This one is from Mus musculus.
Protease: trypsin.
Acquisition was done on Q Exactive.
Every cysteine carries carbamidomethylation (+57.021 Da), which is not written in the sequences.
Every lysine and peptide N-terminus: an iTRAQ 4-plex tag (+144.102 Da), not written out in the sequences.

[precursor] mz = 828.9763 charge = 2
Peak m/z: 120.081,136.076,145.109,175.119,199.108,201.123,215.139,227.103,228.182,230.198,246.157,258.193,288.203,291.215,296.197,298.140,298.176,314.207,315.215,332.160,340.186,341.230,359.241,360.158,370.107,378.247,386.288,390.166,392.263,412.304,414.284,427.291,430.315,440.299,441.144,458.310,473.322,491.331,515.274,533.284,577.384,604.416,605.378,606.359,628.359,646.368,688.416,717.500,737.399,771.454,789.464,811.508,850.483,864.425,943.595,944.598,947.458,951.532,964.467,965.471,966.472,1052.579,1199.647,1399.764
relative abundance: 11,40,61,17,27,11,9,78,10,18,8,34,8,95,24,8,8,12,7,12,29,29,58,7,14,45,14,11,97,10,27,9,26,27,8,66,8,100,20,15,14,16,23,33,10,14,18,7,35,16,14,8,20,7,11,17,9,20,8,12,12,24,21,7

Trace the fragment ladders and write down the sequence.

Taking the precursor at m/z 828.9763 with its charge of 2+, we get a neutral mass of 1655.938 Da.

y series, read from the C-terminus, starting from water plus a proton (19.018):
y1 291.215: +272.197 = K(+144.10)
y2 392.263: +101.048 = T
y3 491.331: +99.068 = V
y4 606.359: +115.028 = D
y5 737.399: +131.040 = M
y6 850.483: +113.084 = L/I
y7 951.532: +101.049 = T
y8 1052.579: +101.047 = T
y9 1199.647: +147.068 = F
y11 1399.764: +200.117 = a gap, perhaps L/I + S, or T + V
Subtracting the last y ion from MH+: 257.18 = L/I with the terminal +144.10

From a start of one proton (1.007), the b ions read from the N-terminal end:
b1 258.193: +257.186 = L/I with the terminal +144.10
b2 359.241: +101.048 = T
b3 458.310: +99.069 = V
b4 605.378: +147.068 = F

The peptide matched here is LTVFTTLMDVTK; its mass is calculated as 1655.941 Da. Telling L from I takes more than these masses.

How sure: near certain, 99%
Peak assignments: y1 291.22 | y2 392.26 | y3 491.33 | y4 606.36 | y5 737.40 | y6 850.48 | y7 951.53 | y8 1052.58 | y9 1199.65 | y11 1399.76 | b1 258.19 | b2 359.24 | b3 458.31 | b4 605.38 | y3-18 473.32 | b2-18 341.23 | b3-18 440.30 | b5-18 688.42 | b6-18 789.46 | a1 230.20 | a3 430.32 | a4 577.38 | int TV 201.12 | int TL 215.14 | int LMD 360.16 | imm. F 120.08 | cleaved tag 145.11